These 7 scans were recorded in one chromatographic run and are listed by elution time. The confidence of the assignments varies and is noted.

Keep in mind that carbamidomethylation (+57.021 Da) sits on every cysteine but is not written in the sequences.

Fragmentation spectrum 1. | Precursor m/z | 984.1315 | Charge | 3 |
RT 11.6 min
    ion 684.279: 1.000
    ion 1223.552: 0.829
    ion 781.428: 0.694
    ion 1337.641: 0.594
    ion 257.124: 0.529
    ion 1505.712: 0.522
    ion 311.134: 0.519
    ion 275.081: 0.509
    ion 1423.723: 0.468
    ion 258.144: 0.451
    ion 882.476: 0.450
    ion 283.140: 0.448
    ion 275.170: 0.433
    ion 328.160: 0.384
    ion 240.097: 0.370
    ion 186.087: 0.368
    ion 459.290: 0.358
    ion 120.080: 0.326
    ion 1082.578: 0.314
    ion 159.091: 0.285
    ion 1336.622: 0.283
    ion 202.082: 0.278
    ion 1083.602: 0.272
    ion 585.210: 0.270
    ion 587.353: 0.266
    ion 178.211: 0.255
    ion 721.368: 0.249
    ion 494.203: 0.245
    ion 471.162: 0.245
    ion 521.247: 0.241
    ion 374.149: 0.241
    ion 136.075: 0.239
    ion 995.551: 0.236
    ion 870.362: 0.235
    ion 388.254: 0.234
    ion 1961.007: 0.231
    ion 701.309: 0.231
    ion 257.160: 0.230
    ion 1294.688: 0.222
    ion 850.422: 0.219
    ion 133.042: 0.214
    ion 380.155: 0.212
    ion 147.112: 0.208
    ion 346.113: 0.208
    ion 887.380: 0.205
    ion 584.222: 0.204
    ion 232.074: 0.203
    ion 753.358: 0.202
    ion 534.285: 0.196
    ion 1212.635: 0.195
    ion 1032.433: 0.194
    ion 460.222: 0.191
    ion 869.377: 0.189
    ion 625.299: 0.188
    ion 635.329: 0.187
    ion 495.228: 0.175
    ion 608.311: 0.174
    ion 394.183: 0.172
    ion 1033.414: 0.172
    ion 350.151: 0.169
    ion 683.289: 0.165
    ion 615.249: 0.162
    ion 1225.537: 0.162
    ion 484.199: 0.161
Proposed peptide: QGAACNVWYLNSVEM(+15.99)ESLTGHQAIQK
Posterior probability: 0.99
Theoretical neutral mass: 2949.3749 Da
Peak assignments:
ion	m/z
b7-NH3	684.28
y7	781.43
b3	257.12
b4-NH3	311.13
internal CN	275.08
y13-CH4SO	1423.72
y2-NH3	258.14
y8	882.48
y2	275.17
b4	328.16
b3-NH3	240.10
b2	186.09
y4	459.29
imm W	159.09
internal NS	202.08
b6-NH3	585.21
y5	587.35
b5-NH3	471.16
internal CNV	374.15
imm Y	136.08
b8-NH3	870.36
y3	388.25
y2-H2O	257.16
imm C(cam)	133.04
y1	147.11
b8	887.38
b6-H2O	584.22
internal AC	232.07
b9-H2O	1032.43
b8-H2O	869.38
internal GHQA	394.18
b9-NH3	1033.41
internal WY	350.15
b7-H2O	683.29

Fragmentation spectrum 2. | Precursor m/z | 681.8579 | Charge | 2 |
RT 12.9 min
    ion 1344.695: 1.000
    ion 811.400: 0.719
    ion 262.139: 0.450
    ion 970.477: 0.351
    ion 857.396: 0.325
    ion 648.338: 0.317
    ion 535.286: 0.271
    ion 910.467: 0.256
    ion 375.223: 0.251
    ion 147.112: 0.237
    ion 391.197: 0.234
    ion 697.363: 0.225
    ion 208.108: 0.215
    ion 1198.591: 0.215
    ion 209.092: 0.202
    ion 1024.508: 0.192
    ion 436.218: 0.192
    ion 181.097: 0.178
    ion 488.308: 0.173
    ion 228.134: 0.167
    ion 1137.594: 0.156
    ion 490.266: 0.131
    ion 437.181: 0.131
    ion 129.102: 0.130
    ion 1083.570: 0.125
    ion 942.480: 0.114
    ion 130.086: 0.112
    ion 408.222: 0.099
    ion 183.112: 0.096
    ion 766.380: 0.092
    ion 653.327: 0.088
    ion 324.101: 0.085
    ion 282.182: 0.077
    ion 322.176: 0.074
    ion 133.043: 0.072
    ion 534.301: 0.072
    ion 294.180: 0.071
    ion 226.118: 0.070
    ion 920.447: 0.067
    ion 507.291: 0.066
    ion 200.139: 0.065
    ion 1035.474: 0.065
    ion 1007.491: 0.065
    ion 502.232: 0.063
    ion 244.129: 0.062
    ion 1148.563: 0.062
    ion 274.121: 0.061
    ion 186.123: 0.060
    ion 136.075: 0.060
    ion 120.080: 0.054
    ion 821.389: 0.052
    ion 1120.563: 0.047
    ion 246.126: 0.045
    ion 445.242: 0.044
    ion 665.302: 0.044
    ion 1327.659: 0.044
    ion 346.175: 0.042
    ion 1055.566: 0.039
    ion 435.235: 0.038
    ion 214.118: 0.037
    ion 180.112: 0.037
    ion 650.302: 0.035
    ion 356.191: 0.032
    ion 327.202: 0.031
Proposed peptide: QPLNVYCLLDK
Posterior probability: 0.99
Theoretical neutral mass: 1361.7013 Da
Peak assignments:
ion	m/z
y6	811.40
y2	262.14
b8-H2O	970.48
b7-H2O	857.40
y5	648.34
b5-NH3	535.29
y7	910.47
y3	375.22
y1	147.11
b6-H2O	697.36
b2-H2O	208.11
b10-H2O	1198.59
b2-NH3	209.09
y8	1024.51
b4-NH3	436.22
y4	488.31
internal LN	228.13
y9	1137.59
internal LNVY	490.27
internal YCL	437.18
y1-H2O	129.10
b9-H2O	1083.57
y1-NH3	130.09
internal YC	324.10
b3-NH3	322.18
imm C(cam)	133.04
b5-H2O	534.30
b2	226.12
internal LN-CO	200.14
y8-NH3	1007.49
internal CLLD	502.23
y2-H2O	244.13
internal CL	274.12
internal NV-CO	186.12
imm Y	136.08
y9-NH3	1120.56
internal CL-CO	246.13
b4-H2O	435.24
internal NV	214.12
internal LNV	327.20

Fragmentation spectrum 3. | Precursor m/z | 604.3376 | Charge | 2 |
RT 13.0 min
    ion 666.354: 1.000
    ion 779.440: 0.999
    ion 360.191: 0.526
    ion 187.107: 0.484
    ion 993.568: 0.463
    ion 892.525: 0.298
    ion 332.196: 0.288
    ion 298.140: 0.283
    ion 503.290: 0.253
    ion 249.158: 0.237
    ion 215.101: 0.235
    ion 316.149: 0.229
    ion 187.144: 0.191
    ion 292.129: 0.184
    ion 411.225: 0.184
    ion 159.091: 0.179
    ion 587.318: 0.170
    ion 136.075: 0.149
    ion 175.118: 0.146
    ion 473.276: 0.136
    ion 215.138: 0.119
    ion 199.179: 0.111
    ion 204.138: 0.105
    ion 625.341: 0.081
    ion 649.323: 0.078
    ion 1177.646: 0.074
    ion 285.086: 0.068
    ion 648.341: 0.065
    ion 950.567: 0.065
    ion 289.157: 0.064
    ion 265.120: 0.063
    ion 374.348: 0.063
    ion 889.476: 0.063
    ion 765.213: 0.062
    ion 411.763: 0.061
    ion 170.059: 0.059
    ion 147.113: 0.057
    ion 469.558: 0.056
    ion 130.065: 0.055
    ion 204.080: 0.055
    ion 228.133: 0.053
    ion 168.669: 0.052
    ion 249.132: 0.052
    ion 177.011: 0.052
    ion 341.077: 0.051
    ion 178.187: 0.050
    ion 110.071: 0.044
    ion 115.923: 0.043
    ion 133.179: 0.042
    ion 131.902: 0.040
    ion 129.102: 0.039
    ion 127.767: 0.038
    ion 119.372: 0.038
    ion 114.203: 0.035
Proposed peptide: DVTLLYSQLR
Posterior probability: 0.50
Competing matches: DVTLIYSQLR (prob. 0.50)
Mass alone cannot separate the I and L versions.
Peak assignments for the leading candidate:
ion	m/z
y5	666.35
y6	779.44
a2	187.11
y8	993.57
y7	892.53
b3-H2O	298.14
y4	503.29
b2	215.10
b3	316.15
internal TL-CO	187.14
b4-H2O	411.23
imm Y	136.08
y1	175.12
internal TL	215.14
y5-NH3	649.32
y5-H2O	648.34

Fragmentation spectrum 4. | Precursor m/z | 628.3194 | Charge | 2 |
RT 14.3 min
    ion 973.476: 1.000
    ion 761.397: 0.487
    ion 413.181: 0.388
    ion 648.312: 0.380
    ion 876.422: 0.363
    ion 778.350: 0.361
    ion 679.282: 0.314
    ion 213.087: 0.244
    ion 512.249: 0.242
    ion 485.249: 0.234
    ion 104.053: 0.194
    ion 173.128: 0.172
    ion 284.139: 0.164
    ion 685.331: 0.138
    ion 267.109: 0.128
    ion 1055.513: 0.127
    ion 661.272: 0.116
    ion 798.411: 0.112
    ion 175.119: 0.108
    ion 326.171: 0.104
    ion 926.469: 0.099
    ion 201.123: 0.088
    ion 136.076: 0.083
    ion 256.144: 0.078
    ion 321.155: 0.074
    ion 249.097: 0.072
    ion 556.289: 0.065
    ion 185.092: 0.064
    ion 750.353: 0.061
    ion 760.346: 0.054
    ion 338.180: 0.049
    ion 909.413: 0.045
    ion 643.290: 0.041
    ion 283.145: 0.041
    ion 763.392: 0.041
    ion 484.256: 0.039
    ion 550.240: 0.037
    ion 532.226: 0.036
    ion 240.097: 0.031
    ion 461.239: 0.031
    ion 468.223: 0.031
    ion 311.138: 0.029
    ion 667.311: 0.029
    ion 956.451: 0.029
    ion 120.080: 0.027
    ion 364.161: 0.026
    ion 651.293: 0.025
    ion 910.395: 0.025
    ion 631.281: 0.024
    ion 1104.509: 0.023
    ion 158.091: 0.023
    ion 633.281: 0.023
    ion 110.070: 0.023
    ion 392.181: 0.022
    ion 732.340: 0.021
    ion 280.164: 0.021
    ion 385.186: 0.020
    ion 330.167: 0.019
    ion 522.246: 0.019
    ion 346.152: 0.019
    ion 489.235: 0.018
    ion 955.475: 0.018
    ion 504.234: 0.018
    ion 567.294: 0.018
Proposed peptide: SLEQIESFFR
Posterior probability: 0.90
Theoretical neutral mass: 1254.6245 Da
Peak assignments:
ion	m/z
a2	173.13
y5	685.33
y8	1055.51
y6	798.41
y1	175.12
y7	926.47
b2	201.12
y4	556.29
y5-H2O	667.31
imm F	120.08
y1-NH3	158.09
b3	330.17

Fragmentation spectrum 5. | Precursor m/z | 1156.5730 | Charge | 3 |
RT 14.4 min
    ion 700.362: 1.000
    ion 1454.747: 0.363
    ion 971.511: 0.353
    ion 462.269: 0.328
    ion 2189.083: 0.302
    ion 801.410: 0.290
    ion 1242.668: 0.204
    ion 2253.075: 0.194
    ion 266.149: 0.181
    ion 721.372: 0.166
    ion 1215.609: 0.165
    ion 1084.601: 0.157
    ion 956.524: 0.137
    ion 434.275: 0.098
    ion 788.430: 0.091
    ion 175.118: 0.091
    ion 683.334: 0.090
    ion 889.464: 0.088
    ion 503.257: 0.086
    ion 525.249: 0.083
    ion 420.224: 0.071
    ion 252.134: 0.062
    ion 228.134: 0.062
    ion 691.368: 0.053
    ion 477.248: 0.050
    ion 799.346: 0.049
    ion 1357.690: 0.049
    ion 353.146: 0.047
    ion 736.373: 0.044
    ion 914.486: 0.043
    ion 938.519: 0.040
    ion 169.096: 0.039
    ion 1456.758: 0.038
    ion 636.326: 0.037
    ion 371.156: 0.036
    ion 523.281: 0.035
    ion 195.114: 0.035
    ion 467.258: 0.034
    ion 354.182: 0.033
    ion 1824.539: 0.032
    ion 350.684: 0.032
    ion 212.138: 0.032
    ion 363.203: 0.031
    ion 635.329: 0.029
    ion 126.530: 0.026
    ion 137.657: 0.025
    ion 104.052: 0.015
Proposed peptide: GAMPPAPVPAGTPAPPGPATM(+15.99)MPDGTLGLTPPTTER
Posterior probability: 0.50
Competing matches: GAMPPAPVPAGTPAPPGPATMM(+15.99)PDGTLGLTPPTTER (prob. 0.40)
The site of the modification is ambiguous.
Peak assignments for the leading candidate:
ion	m/z
y6	700.36
y14	1454.75
y9	971.51
internal PPAPV	462.27
y22-CH4SO	2189.08
y7	801.41
y12	1242.67
y22	2253.08
internal PPA	266.15
b8	721.37
b14	1215.61
y10	1084.60
y1	175.12
y6-NH3	683.33
b10	889.46
b6	525.25
internal PAPPG	420.22
internal PPG	252.13
y9-H2O(2+)	477.25
y13	1357.69
y8	914.49
internal PA	169.10
internal PDGT	371.16
internal PP	195.11
y6(2+)	350.68
internal PPAP	363.20
imm M	104.05

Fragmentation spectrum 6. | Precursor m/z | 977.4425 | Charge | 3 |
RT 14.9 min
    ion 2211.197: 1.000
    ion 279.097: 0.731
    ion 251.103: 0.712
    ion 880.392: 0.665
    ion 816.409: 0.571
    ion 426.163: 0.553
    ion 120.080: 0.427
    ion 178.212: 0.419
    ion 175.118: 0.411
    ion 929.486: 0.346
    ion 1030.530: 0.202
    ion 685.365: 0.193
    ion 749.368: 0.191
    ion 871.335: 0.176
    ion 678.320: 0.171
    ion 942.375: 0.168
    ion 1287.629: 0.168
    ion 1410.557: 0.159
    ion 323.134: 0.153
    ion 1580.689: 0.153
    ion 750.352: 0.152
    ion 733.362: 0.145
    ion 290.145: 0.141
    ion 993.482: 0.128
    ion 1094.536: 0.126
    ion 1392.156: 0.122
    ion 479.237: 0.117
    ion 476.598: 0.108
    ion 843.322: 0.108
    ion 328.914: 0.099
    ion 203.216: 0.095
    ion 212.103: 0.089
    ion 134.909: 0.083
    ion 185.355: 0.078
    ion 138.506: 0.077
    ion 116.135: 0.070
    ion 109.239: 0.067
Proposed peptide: DYFLASASCHQEAVEQTIMALQM(+15.99)DR
Posterior probability: 0.75
Competing matches: DYFLASASCHQEAVEQTIM(+15.99)ALQMDR (prob. 0.15)
The site of the modification is ambiguous.
Peak assignments for the leading candidate:
ion	m/z
b2	279.10
a2	251.10
y7	880.39
b3	426.16
imm F	120.08
y1	175.12
y8-CH4SO	929.49
y9-CH4SO	1030.53
y6-CH4SO	685.37
y6	749.37
y5	678.32
y11-CH4SO	1287.63
b7-H2O	750.35
y2	290.15
y8	993.48
y9	1094.54

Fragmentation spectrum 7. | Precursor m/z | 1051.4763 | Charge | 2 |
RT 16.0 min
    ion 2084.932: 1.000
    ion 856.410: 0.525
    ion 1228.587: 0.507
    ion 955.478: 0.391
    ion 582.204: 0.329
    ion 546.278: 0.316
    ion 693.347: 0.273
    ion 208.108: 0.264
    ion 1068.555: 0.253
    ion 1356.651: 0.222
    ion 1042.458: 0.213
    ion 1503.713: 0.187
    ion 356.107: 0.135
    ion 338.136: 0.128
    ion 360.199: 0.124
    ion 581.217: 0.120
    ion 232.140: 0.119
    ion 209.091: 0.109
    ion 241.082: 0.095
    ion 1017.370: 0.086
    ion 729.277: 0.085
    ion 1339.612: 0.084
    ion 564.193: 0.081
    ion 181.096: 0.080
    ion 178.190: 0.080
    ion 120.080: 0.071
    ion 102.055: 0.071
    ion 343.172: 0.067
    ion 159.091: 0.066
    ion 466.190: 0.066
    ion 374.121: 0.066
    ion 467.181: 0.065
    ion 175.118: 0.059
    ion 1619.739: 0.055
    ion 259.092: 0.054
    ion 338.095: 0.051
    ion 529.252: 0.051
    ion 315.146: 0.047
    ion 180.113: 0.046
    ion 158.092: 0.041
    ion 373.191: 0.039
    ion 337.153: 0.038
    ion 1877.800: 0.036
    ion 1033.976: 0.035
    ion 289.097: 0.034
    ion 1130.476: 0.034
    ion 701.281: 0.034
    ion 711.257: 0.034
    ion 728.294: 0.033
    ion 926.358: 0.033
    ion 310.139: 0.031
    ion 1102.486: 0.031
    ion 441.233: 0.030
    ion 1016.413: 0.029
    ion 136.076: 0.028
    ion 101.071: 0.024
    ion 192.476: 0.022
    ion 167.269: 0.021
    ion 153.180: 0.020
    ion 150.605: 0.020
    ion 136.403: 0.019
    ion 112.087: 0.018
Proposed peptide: QPEEDFQCIVYFWQGR
Posterior probability: 0.99
Theoretical neutral mass: 2100.9364 Da
Peak assignments:
ion	m/z
y6	856.41
y9	1228.59
y7	955.48
b5-NH3	582.20
y4	546.28
y5	693.35
b2-H2O	208.11
y8	1068.56
y10	1356.65
y11	1503.71
internal EED-H2O	356.11
b3-NH3	338.14
y3	360.20
b5-H2O	581.22
y2	232.14
b2-NH3	209.09
internal EE-H2O	241.08
b8-NH3	1017.37
b6-NH3	729.28
imm F	120.08
imm E	102.06
y3-NH3	343.17
imm W	159.09
b4-H2O	466.19
internal EED	374.12
b4-NH3	467.18
y1	175.12
internal EE	259.09
y4-NH3	529.25
internal WQ	315.15
y1-NH3	158.09
internal CIV	373.19
b3-H2O	337.15
internal QC	289.10
b6-H2O	728.29
imm Y	136.08
a1	101.07
imm R-NH3	112.09

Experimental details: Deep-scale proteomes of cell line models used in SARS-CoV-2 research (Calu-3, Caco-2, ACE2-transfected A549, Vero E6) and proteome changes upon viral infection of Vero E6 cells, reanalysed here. Enzyme: trypsin. MS instrument: Orbitrap Fusion Lumos.